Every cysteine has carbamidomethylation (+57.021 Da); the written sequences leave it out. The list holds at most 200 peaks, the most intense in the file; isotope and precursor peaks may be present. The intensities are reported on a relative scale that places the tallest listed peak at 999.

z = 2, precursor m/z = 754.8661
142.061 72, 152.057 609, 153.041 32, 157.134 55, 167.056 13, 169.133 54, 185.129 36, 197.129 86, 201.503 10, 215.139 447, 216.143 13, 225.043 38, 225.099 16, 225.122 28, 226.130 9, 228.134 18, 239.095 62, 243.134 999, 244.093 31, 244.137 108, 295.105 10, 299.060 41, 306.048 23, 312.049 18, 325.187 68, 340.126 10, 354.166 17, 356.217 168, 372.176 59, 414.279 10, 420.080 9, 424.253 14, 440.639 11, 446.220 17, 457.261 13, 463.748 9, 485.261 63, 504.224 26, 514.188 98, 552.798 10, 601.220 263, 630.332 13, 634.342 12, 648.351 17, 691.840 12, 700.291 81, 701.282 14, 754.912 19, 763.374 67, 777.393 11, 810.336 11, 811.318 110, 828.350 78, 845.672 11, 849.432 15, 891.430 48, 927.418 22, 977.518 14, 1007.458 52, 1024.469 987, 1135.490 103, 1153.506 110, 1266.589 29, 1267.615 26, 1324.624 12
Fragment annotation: 514.188 [y4]; 601.220 [y5 +S]; 700.291 [y6 +V]; 828.350 [y7 +Q]; 927.418 [y8 +V]; 1024.469 [y9 +P]; 1153.506 [y10 +E]; 1266.589 [y11 +I]; 243.134 [b2 +LE]; 356.217 [b3 +I]; 485.261 [b4 +E]; 244.093 [y2-H2O]; 810.336 [y7-H2O]; 811.318 [y7-NH3]; 504.224 [y9-NH3^2]; 1135.490 [y10-H2O]; 225.122 [b2-H2O]; 977.518 [b9-H2O]; 215.139 [a2]; 169.133 [internal-PV-CO]; 197.129 [internal-PV]; 225.099 [internal-SH]; 228.134 [internal-VQ]; 325.187 [internal-PVQ]; 340.126 [internal-SHD]; 354.166 [internal-EIE-H2O]; 372.176 [internal-EIE]; 424.253 [internal-PVQV]; 216.143 [a2 M+1]; 244.137 [b2 M+1]
Matches:
* LEIEPVQVSHDQD (confidence 0.99)
Theoretical neutral mass: 1507.7155 Da
Error: +1.5 ppm
Matched intensity: 74%
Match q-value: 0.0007
Observed mass: 1507.718 Da
Order not fixed by the main ion series: L1-E2, H10-D13

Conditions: The sample was prepared from Caenorhabditis elegans. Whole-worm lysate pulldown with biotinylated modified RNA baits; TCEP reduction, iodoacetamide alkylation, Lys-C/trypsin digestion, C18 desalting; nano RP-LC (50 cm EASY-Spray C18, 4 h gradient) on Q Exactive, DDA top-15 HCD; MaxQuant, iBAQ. Conditions of this sample: material: whole worm lysate, RNA bait pulldown; time: gravid adult; medium: NGM plates with E. coli HB101. The digest was prepared with trypsin. The instrument used was Q Exactive. Fragments with a clear isotope pattern were recalculated as singly charged ions.